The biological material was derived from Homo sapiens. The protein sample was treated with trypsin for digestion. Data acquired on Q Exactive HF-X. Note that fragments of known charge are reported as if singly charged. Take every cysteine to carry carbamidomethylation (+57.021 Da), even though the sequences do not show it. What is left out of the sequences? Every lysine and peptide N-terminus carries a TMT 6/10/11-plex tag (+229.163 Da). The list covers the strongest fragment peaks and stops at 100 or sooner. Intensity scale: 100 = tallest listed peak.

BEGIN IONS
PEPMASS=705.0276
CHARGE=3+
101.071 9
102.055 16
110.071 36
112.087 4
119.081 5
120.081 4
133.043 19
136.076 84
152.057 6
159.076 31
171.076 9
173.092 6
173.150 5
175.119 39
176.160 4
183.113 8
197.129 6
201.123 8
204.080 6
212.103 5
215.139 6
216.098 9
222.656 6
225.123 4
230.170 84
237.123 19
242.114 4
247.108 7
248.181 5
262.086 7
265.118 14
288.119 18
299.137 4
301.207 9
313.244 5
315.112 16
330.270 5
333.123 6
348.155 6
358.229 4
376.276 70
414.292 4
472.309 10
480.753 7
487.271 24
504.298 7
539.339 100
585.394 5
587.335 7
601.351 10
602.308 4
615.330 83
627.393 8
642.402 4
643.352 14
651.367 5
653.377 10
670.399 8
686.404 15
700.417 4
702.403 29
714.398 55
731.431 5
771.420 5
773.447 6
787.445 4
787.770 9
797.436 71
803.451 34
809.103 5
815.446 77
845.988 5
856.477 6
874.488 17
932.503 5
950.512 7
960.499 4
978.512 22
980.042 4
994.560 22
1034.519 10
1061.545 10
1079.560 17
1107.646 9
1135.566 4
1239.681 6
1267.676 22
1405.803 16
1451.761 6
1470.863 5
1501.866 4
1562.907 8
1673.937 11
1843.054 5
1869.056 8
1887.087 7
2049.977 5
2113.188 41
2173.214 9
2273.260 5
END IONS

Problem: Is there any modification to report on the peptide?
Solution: No, none to report.

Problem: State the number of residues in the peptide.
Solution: 14 residues.

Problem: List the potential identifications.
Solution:
  AGEQVTYTCATYYK: 99%

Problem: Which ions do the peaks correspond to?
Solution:
- Imm-Q, 101.071
- Imm-E, 102.055
- Imm-C(cam), 133.043
- Imm-Y, 136.076
- int. AT, 173.092
- int. VT-H2O, 183.113
- int. VT, 201.123
- cleaved tag, 230.170
- int. TY-CO, 237.123
- int. TY-H2O, 247.108
- int. TC, 262.086
- int. TY, 265.118
- b1, 301.207
- int. TCA-H2O, 315.112
- int. TCA, 333.123
- b2, 358.229
- y1, 376.276
- b3, 487.271
- y2, 539.339
- a4, 587.335
- b4, 615.330
- a5, 686.404
- y3, 702.403
- b5, 714.398
- b6-H2O, 797.436
- y4, 803.451
- b6, 815.446
- y5-H2O, 856.477
- y5, 874.488
- a7, 950.512
- b7-H2O, 960.499
- b7, 978.512
- y6, 1034.519
- b8-H2O, 1061.545
- b8, 1079.560
- y7, 1135.566